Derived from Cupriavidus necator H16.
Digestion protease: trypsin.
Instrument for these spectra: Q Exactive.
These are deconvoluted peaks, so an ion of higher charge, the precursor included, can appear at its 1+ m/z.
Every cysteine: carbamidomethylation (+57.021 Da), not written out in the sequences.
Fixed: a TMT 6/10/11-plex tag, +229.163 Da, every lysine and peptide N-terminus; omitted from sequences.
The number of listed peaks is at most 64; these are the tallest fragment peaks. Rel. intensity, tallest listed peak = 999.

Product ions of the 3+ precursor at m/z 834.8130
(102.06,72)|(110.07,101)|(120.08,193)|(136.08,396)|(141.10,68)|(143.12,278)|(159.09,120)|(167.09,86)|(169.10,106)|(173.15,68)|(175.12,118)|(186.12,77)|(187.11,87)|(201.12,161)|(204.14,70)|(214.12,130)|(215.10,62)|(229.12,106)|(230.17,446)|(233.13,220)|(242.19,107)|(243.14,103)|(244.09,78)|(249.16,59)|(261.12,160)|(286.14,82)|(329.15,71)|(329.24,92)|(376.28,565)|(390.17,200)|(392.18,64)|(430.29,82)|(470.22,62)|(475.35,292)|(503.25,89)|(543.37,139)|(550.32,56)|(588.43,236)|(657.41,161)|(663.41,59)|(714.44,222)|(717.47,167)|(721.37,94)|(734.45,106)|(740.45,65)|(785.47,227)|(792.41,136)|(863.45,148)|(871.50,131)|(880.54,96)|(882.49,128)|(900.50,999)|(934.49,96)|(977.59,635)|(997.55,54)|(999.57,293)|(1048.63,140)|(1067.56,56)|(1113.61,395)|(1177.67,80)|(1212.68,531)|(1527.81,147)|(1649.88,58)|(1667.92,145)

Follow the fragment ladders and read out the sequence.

The precursor at m/z 834.8130, charge 3+, has a neutral mass of 2501.417 Da.

y series, read from the C-terminus, beginning at water plus a proton (19.018):
y1 376.28: +357.26 = K(+229.16)
y2 475.35: +99.07 = V
y3 588.43: +113.08 = L/I
y4 717.47: +129.04 = E
y5 880.54: +163.07 = Y
y6 977.59: +97.05 = P
y7 1048.63: +71.04 = A
y8 1177.67: +129.04 = E
Last y ion to MH+: 1324.75 = an unassigned stretch

Starting from a proton (1.007), the b series reads from the N-terminus:
b1 329.24: +328.23 = V with the terminal +229.16
b2 430.29: +101.05 = T
b3 543.37: +113.08 = L/I
b4 657.41: +114.04 = N
b5 714.44: +57.03 = G
b6 785.47: +71.03 = A
b7 900.50: +115.03 = D
b8 999.57: +99.07 = V
b9 1113.61: +114.04 = N
b10 1212.68: +99.07 = V

Joining the ladders at b 1212.68 and y 1177.67: 113.08 = L/I

The peptide that matches is VTLNGADVNVLEAPYELVK, with a calculated mass of 2501.415 Da. The ladders do not distinguish L from I.

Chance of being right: 99%
Annotated peaks: {"376.28": "y1", "475.35": "y2", "588.43": "y3", "717.47": "y4", "880.54": "y5", "977.59": "y6", "1048.63": "y7", "1177.67": "y8", "329.24": "b1", "430.29": "b2", "543.37": "b3", "657.41": "b4", "714.44": "b5", "785.47": "b6", "900.50": "b7", "999.57": "b8", "1113.61": "b9", "1212.68": "b10", "882.49": "b7-H2O", "141.10": "internal-AP-CO", "169.10": "internal-AP", "186.12": "internal-VN-CO", "187.11": "internal-DV-CO", "214.12": "internal-VN", "215.10": "internal-DV", "233.13": "internal-PY-CO", "243.14": "internal-LE", "244.09": "internal-GAD", "261.12": "internal-PY", "286.14": "internal-ADV", "329.15": "internal-DVN", "390.17": "internal-PYE", "503.25": "internal-PYEL", "102.06": "imm E", "136.08": "imm Y", "230.17": "tag ion"}